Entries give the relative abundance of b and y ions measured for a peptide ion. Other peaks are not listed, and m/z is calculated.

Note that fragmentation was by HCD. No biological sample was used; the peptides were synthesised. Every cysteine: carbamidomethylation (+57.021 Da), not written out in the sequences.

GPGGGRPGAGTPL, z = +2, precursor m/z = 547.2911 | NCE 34
155.081 ... 7 [b2]
212.103 ... 3 [b3]
229.155 ... 100 [y2]
269.124 ... 1 [b4]
330.202 ... 2 [y3]
354.183 ... 1 [b9 2+]
382.694 ... 1 [b10 2+]
433.217 ... 4 [b11 2+]
481.744 ... 2 [b12 2+]
482.247 ... 8 [b6]
518.780 ... 2 [y12 2+]
612.335 ... 2 [y7]
707.358 ... 3 [b9]
764.380 ... 6 [b10]
825.458 ... 2 [y9]
865.427 ... 45 [b11]
882.479 ... 3 [y10]
939.501 ... 16 [y11]

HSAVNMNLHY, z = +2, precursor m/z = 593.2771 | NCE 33
182.081 ... 33 [y1]
225.098 ... 73 [b2]
296.135 ... 15 [b3]
319.140 ... 100 [y2]
377.669 ... 6 [b7 2+]
395.204 ... 11 [b4]
432.224 ... 9 [y3]
502.740 ... 12 [b9 2+]
509.247 ... 10 [b5]
546.267 ... 13 [y4]
640.287 ... 16 [b6]
677.308 ... 10 [y5]
754.330 ... 45 [b7]
791.350 ... 11 [y6]
867.414 ... 74 [b8]
890.419 ... 12 [y7]
961.456 ... 30 [y8]
1048.488 ... 36 [y9]

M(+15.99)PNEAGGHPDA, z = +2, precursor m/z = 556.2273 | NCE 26
245.095 ... 23 [b2]
302.135 ... 100 [y3]
359.138 ... 10 [b3]
405.664 ... 7 [b8 2+]
439.194 ... 7 [y4]
482.710 ... 30 [y10 2+]
488.181 ... 10 [b4]
496.215 ... 13 [y5]
511.703 ... 20 [b10 2+]
553.237 ... 47 [y6]
559.218 ... 7 [b5]
624.274 ... 40 [y7]
753.316 ... 27 [y8]
810.320 ... 43 [b8]
867.359 ... 37 [y9]
964.412 ... 17 [y10]

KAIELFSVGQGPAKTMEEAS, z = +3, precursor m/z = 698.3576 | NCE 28
106.050 ... 45 [y1]
177.087 ... 56 [y2]
200.139 ... 11 [b2]
313.223 ... 11 [b3]
442.266 ... 16 [b4]
482.226 ... 15 [y9 2+]
555.350 ... 16 [b5]
565.814 ... 27 [b11 2+]
702.419 ... 47 [b6]
764.430 ... 24 [b15 2+]
789.451 ... 47 [b7]
829.950 ... 18 [b16 2+]
888.519 ... 67 [b8]
894.472 ... 65 [b17 2+]
945.540 ... 49 [b9]
958.993 ... 100 [b18 2+]
963.445 ... 15 [y9]
994.512 ... 16 [b19 2+]
1020.467 ... 20 [y10]
1073.599 ... 13 [b10]
1130.620 ... 15 [b11]

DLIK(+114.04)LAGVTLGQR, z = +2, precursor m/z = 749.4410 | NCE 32
175.119 ... 5 [y1]
229.118 ... 26 [b2]
303.178 ... 2 [y2]
342.202 ... 7 [b3]
360.199 ... 11 [y3]
473.283 ... 7 [y4]
574.331 ... 23 [y5]
578.844 ... 17 [y10 2+]
584.340 ... 9 [b4]
635.385 ... 12 [y11 2+]
673.399 ... 9 [y6]
697.424 ... 6 [b5]
730.421 ... 62 [y7]
768.461 ... 4 [b6]
801.458 ... 100 [y8]
914.542 ... 89 [y9]
924.551 ... 3 [b8]
1156.680 ... 36 [y10]
1269.764 ... 4 [y11]